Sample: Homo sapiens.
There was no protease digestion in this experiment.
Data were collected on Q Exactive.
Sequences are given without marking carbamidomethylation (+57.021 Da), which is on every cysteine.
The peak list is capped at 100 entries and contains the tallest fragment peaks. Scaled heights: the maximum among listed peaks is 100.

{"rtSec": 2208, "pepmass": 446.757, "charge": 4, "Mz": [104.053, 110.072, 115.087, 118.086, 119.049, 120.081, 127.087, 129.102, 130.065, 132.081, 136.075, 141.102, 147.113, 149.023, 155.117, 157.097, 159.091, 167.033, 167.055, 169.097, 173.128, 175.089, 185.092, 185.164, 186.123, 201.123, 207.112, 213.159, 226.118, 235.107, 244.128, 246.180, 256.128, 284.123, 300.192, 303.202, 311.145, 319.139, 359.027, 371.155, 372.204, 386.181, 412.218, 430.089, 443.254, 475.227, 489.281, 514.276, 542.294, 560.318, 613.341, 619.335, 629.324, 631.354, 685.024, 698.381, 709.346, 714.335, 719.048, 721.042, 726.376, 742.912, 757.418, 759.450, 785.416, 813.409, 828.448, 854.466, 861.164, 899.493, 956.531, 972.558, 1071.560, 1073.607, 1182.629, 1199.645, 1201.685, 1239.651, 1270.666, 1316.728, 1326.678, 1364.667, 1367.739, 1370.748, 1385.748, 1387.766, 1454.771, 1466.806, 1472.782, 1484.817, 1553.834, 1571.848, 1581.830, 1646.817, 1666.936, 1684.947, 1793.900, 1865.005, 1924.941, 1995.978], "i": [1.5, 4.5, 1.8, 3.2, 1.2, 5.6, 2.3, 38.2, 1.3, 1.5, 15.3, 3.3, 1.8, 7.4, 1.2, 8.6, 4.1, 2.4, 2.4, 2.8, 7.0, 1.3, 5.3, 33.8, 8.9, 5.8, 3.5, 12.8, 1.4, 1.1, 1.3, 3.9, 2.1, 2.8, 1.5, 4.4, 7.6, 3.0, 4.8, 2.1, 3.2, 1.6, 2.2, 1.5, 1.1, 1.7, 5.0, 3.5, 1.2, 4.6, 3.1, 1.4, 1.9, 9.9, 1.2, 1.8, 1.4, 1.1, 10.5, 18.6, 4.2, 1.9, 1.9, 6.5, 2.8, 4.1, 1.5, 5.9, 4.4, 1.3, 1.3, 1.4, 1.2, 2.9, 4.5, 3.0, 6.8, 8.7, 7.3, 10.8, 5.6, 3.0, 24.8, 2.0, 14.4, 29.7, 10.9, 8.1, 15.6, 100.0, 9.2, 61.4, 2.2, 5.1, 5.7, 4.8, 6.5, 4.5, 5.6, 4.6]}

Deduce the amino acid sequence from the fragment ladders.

Neutral precursor mass: 1782.999 Da, from m/z 446.757 at charge 4+.

y series, C-terminal end first, starting from the mass of water plus a proton (19.018):
y1 118.086: +99.068 = V
y2 246.180: +128.094 = K
y3 303.202: +57.022 = G
y4 489.281: +186.079 = W
y5 560.318: +71.037 = A
y6 631.354: +71.036 = A
y7 759.450: +128.096 = K
y9 972.558: +213.108 = possibly G + R, or N + V (order not shown)
y10 1073.607: +101.049 = T
y12 1316.728: +243.121 = possibly D + K, or R + S (order not shown)
y13 1387.766: +71.038 = A
y14 1484.817: +97.051 = P
y15 1571.848: +87.031 = S
y16 1684.947: +113.099 = L/I
MH+ exceeds the last y ion by 99.06, corresponding to V

b-ion ladder, read starting at the N-terminus, from a single proton (1.007):
b2 213.159: +212.152 = possibly L/I + V (order not shown)
b3 300.192: +87.033 = S
b? 1666.936: +1366.744 = an unread stretch
The whole peptide (MH+ - H2O) lies 99.06 above the last b ion, matching V

Reading, N- to C-terminus: VLSPA[243.121 Da]T[213.108 Da]KAAWGKV (unresolved stretches are given as masses). Each L may be isoleucine.

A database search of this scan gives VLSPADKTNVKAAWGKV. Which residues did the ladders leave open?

DK weighs 243.122, for the gap of 243.121.
NV weighs 213.111, for the gap of 213.108.
Its calculated mass is 1782.999 Da, and the precursor gives 1782.999.

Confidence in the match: secure, 99%
Interpreted peaks:
y1 118.086
y2 246.180
y3 303.202
y4 489.281
y5 560.318
y6 631.354
y7 759.450
y9 972.558
y10 1073.607
y12 1316.728
y13 1387.766
y14 1484.817
y14^2 742.912
y15 1571.848
y16 1684.947
b2 213.159
b3 300.192
b16 1666.936
y13-NH3 1370.748
y14-H2O 1466.806
y15-H2O 1553.834
a2 185.164
int(PA-CO) 141.102
int(SP-CO) 157.097
int(PA) 169.097
int(LS-CO) 173.128
int(SP) 185.092
int(GK) 186.123
int(LS) 201.123
int(DK) 244.128
int(SPA) 256.128
int(PAD) 284.123
int(SPAD) 371.155
int(WGK) 372.204
int(AAWG) 386.181
int(PADK) 412.218
immonium W 159.091